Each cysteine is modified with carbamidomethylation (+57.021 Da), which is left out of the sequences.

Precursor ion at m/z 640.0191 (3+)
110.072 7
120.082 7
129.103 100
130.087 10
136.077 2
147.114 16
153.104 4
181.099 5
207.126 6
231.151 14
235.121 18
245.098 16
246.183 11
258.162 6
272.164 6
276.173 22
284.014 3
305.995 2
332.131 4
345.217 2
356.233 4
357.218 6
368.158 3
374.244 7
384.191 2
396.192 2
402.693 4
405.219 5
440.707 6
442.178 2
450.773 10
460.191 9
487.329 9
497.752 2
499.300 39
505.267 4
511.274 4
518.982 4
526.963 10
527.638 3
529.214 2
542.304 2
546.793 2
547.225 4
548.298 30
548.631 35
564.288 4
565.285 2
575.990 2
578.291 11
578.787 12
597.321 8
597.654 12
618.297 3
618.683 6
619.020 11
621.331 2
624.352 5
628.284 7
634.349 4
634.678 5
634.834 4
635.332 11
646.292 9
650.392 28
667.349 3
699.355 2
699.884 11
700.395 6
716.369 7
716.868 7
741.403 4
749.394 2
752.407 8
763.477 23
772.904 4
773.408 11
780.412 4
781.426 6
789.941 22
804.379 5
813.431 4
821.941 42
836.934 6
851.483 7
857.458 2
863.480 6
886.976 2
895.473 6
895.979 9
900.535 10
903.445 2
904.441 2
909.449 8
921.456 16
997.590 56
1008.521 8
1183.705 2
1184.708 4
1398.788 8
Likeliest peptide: KFPM(ox)SQSVPHIYIQVK
Estimated confidence: very high, 99%
Calculated monoisotopic mass: 1917.0182 Da
Error: +9.0 ppm
Source protein: Exocyst complex component 6 (EXOC6, Q8TAG9)
Location: 478-493
Taxon: Homo sapiens
Fragment matches:
110.072: immonium H
120.082: immonium F
129.103: y1-H2O
130.087: y1-NH3
136.077: immonium Y
147.114: y1
207.126: int PH-CO
235.121: int PH
245.098: int PM(ox)
246.183: y2
258.162: b2-H2O
276.173: b2
332.131: int PM(ox)S
356.233: y3-H2O
357.218: y3-NH3
374.244: y3
402.693: b7-H2O^2
405.219: int YIQ
450.773: y7^2
460.191: int PM(ox)SQ
487.329: y4
499.300: y8^2
511.274: int PHIY
547.225: int PM(ox)SQS
548.298: y14^3
548.631: y14^3+i
578.291: b10^2
578.787: b10^2+i
597.321: y15^3
597.654: y15^3+i
618.683: p-CH4SO^3
619.020: p-CH4SO^3+i
624.352: int PHIYI
634.349: p-NH3^3
634.678: p-NH3^3+i
634.834: b11^2
646.292: int PM(ox)SQSV
650.392: y5
716.369: b12^2
716.868: b12^2+i
763.477: y6
772.904: b13^2
773.408: y13^2
789.941: y14-CH4SO^2
804.379: b7-H2O
813.431: y14-NH3^2
821.941: y14^2
836.934: b14^2
857.458: b8-CH4SO
863.480: y15-CH4SO^2
886.976: y15-NH3^2
895.473: y15^2
895.979: y15^2+i
900.535: y7
903.445: b8-H2O
904.441: b8-NH3
921.456: b8
997.590: y8
1183.705: y10
1398.788: y12

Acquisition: The analysed material came from Homo sapiens. The sample was digested using trypsin. These are HCD spectra.